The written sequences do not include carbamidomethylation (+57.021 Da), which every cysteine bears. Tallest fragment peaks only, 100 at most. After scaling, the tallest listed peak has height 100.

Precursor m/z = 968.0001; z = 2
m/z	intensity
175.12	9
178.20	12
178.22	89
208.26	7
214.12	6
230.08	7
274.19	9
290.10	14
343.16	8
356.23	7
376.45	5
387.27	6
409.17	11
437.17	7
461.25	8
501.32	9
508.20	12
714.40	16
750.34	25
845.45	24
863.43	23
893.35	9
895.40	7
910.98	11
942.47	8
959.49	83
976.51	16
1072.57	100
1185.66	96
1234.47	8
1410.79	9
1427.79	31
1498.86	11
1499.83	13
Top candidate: SSDFAK(+114.04)IINNTENLVR
Match probability: 99%
Competing matches: none close
Calculated mass: 1933.9858 Da; Explained intensity: 72%; Cleavages seen: 11 of 15; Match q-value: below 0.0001; Protein: Phosphoserine aminotransferase (PSAT1, Q9Y617); Position in protein: 46-61; Taxon: Homo sapiens; Neutral mass: 1933.986 Da
Peak identities: 175.12 [y1], 274.19 [y2], 290.10 [b3], 356.23 [int(K(+114.04)I)], 387.27 [y3], 409.17 [a4], 437.17 [b4], 461.25 [int(FAK(+114.04))], 501.32 [y4], 508.20 [b5], 714.40 [y11++], 750.34 [b6], 845.45 [y7], 863.43 [b7], 942.47 [y8-NH3], 959.49 [y8], 976.51 [b8], 1072.57 [y9], 1185.66 [y10], 1427.79 [y11]

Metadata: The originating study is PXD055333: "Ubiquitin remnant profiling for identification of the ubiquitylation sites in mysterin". Species of origin: Homo sapiens. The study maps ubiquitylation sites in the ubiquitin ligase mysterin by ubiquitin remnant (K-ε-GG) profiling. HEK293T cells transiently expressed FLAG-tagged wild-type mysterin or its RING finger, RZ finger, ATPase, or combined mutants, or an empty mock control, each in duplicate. Recorded for this sample: strain: HEK293T; material: cells; genotype: mysterin RING finger and ATPase mutant (H4014N/K2426A/K2775A) overexpression; extract: K-ε-GG ubiquitin remnant peptide enrichment. The proteins had been digested by trypsin. Which instrument and fragmentation? Orbitrap Fusion Lumos and HCD.